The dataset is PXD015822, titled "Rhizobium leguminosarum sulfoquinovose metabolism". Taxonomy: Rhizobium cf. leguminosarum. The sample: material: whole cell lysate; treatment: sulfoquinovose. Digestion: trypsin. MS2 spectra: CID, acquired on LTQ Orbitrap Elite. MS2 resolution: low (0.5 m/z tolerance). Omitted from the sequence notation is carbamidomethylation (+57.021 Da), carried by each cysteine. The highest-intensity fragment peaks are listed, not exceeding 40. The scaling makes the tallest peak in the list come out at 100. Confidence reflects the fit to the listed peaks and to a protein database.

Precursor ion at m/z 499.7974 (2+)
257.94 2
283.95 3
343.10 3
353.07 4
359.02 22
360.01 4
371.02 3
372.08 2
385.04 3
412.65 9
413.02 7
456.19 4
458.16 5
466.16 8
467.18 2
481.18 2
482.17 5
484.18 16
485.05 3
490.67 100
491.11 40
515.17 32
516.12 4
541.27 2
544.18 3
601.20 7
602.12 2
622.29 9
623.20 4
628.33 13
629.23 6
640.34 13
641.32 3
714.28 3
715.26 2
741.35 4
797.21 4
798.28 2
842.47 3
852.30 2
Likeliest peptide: VGTLLGVPDK
Probability: 99%
Modified residues: none
Chemical formula: C45H79N11O14
Theoretical neutral mass: 997.5808 Da
Share of listed intensity explained: 74%
Bonds covered: 7 of 9
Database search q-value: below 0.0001
Residues whose order the peaks leave open: V1-G2, P8-D9
Assignments:
359.02,y3
458.16,y4
515.17,y5
628.33,y6
741.35,y7
842.47,y8
484.18,b5
541.27,b6
640.34,b7
852.30,b9
412.65,y8-H2O^2
353.07,b4-H2O
466.16,b5-H2O
622.29,b7-H2O
343.10,a4
456.19,a5
490.67,precursor-H2O^2
360.01,y3 iso1
485.05,b5 iso1
516.12,y5 iso1
623.20,b7-H2O iso1
629.23,y6 iso1
641.32,b7 iso1